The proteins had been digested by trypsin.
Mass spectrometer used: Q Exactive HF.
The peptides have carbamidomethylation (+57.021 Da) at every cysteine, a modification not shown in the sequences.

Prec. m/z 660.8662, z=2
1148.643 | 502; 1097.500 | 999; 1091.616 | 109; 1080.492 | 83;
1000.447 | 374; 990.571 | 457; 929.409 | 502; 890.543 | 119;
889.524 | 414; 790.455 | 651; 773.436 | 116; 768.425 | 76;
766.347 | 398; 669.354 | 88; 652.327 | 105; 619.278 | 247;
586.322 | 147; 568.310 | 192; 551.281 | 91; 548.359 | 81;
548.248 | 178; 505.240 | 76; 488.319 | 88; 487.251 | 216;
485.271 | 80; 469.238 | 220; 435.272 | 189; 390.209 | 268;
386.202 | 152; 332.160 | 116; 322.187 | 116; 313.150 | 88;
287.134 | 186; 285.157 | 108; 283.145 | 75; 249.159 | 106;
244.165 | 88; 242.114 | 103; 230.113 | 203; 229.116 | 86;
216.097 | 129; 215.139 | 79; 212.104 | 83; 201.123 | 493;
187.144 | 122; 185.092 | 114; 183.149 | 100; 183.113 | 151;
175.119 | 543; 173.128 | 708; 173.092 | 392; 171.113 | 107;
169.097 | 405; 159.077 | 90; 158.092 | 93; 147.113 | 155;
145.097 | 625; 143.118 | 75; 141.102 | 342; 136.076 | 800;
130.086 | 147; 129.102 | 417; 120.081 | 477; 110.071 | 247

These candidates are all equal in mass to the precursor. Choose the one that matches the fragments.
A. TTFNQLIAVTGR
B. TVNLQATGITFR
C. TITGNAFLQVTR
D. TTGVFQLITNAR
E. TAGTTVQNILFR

Answer: E
How many b and y ions does each candidate match? 1 for A, 3 for B, 3 for C, 1 for D and 11 for E.

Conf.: 99%
Peaks accounted for: [(175.12, "y1 +R"), (322.19, "y2 +F"), (435.27, "y3 +L"), (548.36, "y4 +I"), (790.46, "y6 +QN"), (889.52, "y7 +V"), (990.57, "y8 +T"), (1091.62, "y9 +T"), (1148.64, "y10 +G"), (173.09, "b2 +TA"), (230.11, "b3 +G"), (158.09, "y1-NH3"), (773.44, "y6-NH3"), (212.10, "b3-H2O"), (313.15, "b4-H2O"), (145.10, "a2"), (120.08, "immonium F")]